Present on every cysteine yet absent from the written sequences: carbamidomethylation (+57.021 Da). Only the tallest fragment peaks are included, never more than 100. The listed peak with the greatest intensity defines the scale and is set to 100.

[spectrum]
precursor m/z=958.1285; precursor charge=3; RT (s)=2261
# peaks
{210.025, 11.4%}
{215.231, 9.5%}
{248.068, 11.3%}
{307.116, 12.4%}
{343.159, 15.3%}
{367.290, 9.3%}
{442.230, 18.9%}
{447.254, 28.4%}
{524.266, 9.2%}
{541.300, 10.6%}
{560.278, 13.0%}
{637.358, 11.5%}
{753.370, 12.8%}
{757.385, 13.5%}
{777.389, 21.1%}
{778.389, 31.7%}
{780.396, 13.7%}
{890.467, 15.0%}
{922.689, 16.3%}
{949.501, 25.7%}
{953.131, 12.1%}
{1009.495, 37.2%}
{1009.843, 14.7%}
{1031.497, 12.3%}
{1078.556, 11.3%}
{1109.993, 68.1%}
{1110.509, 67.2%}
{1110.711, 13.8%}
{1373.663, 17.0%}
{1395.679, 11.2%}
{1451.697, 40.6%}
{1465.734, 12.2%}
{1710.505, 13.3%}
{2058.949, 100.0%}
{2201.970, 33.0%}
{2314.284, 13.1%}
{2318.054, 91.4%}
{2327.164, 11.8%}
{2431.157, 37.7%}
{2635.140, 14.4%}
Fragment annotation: b3 343.159; b4 442.230; b6-NH3 637.358; y9 949.501; y10 1078.556; y20^2 1109.993; y13 1373.663; y19 2058.949; y20-NH3 2201.970; y21 2318.054; y22 2431.157
Putative peptide: IDNVLVCPNSNCISHAEPVSSSFAVR [0.90]
PTMs: only the fixed ones
Elemental formula: C121H194N36O41S2
Explained intensity: 46%
Bonds covered: 8 of 25
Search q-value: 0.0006

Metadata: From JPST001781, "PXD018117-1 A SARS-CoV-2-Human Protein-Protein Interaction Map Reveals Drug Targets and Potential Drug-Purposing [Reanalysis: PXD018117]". The peptides result from digestion with trypsin. Acquired on Q Exactive Plus.